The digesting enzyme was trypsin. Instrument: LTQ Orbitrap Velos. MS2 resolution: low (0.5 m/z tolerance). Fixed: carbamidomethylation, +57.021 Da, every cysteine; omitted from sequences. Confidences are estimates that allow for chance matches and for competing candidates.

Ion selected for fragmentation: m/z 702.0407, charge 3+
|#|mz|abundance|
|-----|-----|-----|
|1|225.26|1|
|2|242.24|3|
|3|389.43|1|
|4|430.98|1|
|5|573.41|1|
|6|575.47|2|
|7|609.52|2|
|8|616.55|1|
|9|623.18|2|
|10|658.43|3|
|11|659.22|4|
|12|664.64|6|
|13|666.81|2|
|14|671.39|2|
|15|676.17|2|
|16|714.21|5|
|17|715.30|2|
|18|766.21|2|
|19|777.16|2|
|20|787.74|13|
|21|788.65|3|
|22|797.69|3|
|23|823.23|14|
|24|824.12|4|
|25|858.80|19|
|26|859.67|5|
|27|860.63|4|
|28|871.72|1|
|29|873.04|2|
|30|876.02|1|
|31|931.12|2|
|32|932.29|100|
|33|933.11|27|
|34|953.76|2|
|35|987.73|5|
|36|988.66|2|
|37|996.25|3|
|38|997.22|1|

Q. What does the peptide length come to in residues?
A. 19 amino acid residues.

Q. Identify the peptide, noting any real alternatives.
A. IQFAAFVPRDVPETIGSEK
Match confidence: very strong, 99%

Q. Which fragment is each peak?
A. b(2) = 242.24, y(13)++ = 714.21, y(14)++ = 787.74, y(15)++ = 823.23, y(16)++ = 858.80, y(17)++ = 932.29, y(18)++ = 996.25

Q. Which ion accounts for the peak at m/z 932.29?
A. The signal at m/z 932.29 corresponds to y(17)++, namely the last 17 residues (FAAFVPRDVPETIGSEK), charge 2+.

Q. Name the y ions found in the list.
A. y13, y14, y15, y16, y17 and y18.

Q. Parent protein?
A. WD repeat domain 75 (WDR75, A0A8V0YHC2), residues 652 to 670.

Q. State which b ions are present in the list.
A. b2.